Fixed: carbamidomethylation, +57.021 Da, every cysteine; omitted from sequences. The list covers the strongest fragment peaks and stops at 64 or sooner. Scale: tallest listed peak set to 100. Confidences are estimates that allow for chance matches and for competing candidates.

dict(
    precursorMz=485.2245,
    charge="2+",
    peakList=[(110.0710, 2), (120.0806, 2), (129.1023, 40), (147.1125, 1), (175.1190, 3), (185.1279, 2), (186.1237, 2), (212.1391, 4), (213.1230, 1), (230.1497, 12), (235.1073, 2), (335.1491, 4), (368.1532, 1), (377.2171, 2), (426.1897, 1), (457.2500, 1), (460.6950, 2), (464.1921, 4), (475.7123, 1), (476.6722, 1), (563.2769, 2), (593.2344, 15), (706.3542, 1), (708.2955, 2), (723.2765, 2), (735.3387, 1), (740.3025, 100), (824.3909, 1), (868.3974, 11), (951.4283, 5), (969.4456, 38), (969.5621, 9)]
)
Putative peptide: TKFEECR - confident
Calculated monoisotopic mass: 968.4386 Da
Backbone bonds with an ion: 6 of 6
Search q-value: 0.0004
Taxon: Homo sapiens
Observed mass: 968.434 Da
Order not fixed by the main ion series: none
Fragment ions:
120.0806  immonium F
175.1190  y(1)
212.1391  b(2)-H2O
213.1230  b(2)-NH3
230.1497  b(2)
335.1491  y(2)
377.2171  b(3)
426.1897  y(6)-NH3 2+
464.1921  y(3)
593.2344  y(4)
723.2765  y(5)-NH3
740.3025  y(5)
868.3974  y(6)
969.4456  prec

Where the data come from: The sample was prepared from Homo sapiens. The digesting enzyme was trypsin. Instrument: Orbitrap Fusion Lumos. Fragments with a clear isotope pattern were recalculated as singly charged ions.